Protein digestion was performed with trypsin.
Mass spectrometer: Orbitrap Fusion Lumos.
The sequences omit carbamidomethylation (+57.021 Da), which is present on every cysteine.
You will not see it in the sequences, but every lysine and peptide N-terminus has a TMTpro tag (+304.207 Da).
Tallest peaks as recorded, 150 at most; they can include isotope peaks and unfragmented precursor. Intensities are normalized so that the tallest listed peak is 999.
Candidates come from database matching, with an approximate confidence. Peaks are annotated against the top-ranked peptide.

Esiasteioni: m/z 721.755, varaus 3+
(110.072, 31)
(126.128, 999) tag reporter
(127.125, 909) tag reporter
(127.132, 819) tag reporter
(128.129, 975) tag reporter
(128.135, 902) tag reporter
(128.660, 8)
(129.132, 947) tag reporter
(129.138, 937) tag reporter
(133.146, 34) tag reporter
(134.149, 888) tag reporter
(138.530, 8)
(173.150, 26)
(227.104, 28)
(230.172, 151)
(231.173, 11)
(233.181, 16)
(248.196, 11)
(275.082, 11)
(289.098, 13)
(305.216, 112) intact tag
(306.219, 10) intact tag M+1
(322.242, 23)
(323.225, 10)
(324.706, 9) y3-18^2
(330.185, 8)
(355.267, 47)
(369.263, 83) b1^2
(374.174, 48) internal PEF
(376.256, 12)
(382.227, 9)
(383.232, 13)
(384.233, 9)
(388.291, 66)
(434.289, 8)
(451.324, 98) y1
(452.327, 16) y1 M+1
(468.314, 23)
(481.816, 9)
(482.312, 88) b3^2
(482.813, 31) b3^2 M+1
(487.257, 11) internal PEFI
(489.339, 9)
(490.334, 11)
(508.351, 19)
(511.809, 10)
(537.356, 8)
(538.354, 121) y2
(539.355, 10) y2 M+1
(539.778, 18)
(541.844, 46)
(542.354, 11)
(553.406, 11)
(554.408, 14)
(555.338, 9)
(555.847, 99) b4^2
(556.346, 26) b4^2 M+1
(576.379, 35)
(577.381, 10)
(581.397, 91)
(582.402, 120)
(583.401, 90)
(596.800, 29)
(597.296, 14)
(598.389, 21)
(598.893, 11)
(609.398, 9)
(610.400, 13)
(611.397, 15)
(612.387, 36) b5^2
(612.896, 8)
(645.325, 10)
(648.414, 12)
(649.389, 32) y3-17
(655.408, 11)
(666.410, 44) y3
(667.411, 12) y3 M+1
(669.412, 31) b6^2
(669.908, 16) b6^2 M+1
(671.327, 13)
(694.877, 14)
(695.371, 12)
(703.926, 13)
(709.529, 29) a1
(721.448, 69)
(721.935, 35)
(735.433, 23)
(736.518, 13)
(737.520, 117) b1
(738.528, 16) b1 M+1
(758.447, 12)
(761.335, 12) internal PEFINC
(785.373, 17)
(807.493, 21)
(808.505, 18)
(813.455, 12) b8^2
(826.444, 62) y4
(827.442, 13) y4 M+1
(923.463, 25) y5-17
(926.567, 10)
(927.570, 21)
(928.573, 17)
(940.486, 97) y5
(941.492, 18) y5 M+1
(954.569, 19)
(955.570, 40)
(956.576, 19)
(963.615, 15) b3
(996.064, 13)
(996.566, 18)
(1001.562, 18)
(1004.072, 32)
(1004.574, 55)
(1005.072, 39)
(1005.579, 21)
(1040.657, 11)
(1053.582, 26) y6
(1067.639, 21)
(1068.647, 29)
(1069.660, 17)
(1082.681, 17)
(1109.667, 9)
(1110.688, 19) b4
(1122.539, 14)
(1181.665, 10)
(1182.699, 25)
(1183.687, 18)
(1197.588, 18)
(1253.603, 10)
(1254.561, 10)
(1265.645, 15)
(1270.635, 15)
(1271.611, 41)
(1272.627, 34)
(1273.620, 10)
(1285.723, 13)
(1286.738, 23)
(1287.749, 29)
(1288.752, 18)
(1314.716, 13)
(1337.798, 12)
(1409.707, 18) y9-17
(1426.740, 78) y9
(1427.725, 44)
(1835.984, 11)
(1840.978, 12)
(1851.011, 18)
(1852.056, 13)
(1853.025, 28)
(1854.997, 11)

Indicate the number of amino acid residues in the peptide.
The peptide is 10 residues long.

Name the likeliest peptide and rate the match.
KPEFINCQSK
Est. probability: 99%
Close rivals: none in contention

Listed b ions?
b1, b3, b4, b5, b6 and b8.

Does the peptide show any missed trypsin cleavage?
None.

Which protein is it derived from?
Syntaxin-binding protein 6 (Stxbp6, Q8R3T5), residues 138 to 147.

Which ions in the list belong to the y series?
y1, y2, y3, y4, y5, y6 and y9.